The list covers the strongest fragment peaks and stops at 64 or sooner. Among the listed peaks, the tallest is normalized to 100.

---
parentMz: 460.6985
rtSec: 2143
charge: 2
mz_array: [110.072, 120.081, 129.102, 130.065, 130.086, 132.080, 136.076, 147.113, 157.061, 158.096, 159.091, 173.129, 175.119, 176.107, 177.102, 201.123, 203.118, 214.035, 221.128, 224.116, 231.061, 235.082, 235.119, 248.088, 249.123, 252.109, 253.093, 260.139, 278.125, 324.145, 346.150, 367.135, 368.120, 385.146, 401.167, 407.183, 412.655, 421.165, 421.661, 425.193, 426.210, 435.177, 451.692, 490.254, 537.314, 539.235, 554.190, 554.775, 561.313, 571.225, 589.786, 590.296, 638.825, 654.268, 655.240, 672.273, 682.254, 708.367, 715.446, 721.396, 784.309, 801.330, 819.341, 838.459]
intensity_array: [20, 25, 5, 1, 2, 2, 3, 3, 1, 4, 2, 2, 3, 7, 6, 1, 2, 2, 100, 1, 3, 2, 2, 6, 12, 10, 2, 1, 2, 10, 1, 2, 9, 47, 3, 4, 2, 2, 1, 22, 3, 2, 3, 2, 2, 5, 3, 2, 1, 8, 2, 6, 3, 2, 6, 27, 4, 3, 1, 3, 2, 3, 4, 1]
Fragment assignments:
248.088  y2
385.146  y3
571.225  y4
672.273  y5
819.341  y6
249.123  b2
231.061  y2-NH3
367.135  y3-H2O
368.120  y3-NH3
654.268  y5-H2O
655.240  y5-NH3
801.330  y6-H2O
401.167  y6-H2O++
221.128  a2
451.692  prec-H2O++
224.116  internal HN-CO
252.109  internal HN
324.145  internal WH
407.183  internal TWH-H2O
425.193  internal TWH
539.235  internal TWHN
110.072  immonium H
120.081  immonium F
159.091  immonium W
Leading candidate: TFTWHND - firm
Modified residues: none
Theoretical neutral mass: 919.3824 Da
Precursor mass error: +0.0 ppm
Intensity explained: 77%
Protein: E3 ubiquitin-protein ligase ZNRF4 (ZNRF4, Q8WWF5)
Taxon: Homo sapiens

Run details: The sample under study is from Homo sapiens. The technique used to fragment the peptides was HCD.